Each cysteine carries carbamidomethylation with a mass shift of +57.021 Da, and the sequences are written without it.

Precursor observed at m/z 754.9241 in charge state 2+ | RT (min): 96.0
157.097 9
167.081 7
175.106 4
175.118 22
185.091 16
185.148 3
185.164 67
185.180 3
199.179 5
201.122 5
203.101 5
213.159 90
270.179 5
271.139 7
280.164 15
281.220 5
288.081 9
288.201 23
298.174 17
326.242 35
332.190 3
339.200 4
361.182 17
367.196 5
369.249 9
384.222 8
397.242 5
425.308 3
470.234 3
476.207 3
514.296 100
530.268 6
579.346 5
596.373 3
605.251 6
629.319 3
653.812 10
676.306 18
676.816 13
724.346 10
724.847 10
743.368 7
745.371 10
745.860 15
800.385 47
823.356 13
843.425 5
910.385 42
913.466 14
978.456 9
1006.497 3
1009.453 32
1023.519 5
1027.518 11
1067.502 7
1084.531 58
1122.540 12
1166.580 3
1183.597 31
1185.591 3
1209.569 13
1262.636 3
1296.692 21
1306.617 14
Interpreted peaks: 514.296: y4; 213.159: b2; 185.164: a2; 1084.531: y10; 800.385: y7; 326.242: b3; 1183.597: y11; 288.201: y2; 175.118: y1; 1296.692: y12; 913.466: y8; 1027.518: y9; 157.097: int. VG; 384.222: int. IVGN; 743.368: y6; 1067.502: y10-NH3; 271.139: int. VGN; 270.179: int. IVG; 579.346: b6-NH3; 629.319: y5; 1166.580: y11-NH3; 596.373: b6; 425.308: b4
What it could be:
- VIIVGNLGNDPEIR - 99%
Precursor mass error: -1.5 ppm
Cleavages seen: 11 of 13
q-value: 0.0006
Observed mass: 1507.834 Da
Residues whose order the peaks leave open: V1-I2, P11-E12

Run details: Proteolysis: trypsin. Data acquired on Q Exactive.